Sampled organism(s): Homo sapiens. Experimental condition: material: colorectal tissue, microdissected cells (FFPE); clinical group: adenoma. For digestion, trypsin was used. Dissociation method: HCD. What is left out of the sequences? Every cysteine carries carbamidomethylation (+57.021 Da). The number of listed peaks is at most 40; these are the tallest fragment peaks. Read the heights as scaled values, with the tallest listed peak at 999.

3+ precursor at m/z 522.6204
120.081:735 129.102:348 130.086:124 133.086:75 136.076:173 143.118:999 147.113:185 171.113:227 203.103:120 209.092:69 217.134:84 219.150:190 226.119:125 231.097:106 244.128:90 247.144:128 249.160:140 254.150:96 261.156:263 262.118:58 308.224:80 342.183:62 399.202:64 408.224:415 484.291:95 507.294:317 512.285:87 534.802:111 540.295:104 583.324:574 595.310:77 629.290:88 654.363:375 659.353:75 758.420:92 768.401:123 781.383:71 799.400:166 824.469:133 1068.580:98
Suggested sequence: GITEPPFGIFVFNK
ID confidence: very strong, 99%
Modifications: none; Elemental formula: C77H112N16O19; Precursor mass error: +6.6 ppm; Order not shown by the fragments: G1-I2, T3-E4
Peak assignments:
147.113: y(1) +K
261.156: y(2) +N
408.224: y(3) +F
507.294: y(4) +V
254.150: y(4) 2+
654.363: y(5) +F
824.469: y(7) +GI
1068.580: y(9) +PF
534.802: y(9) 2+
583.324: y(10) 2+ +P
171.113: b(2) +GI
595.310: b(6)
799.400: b(8) +FG
129.102: y(1)-H2O
130.086: y(1)-NH3
244.128: y(2)-NH3
781.383: b(8)-H2O
143.118: a(2)
203.103: internal TE-CO
219.150: internal FV-CO
231.097: internal TE
247.144: internal FV
262.118: internal FN
342.183: internal PPF
399.202: internal PPFG
512.285: internal PPFGI
659.353: internal PPFGIF
120.081: imm. F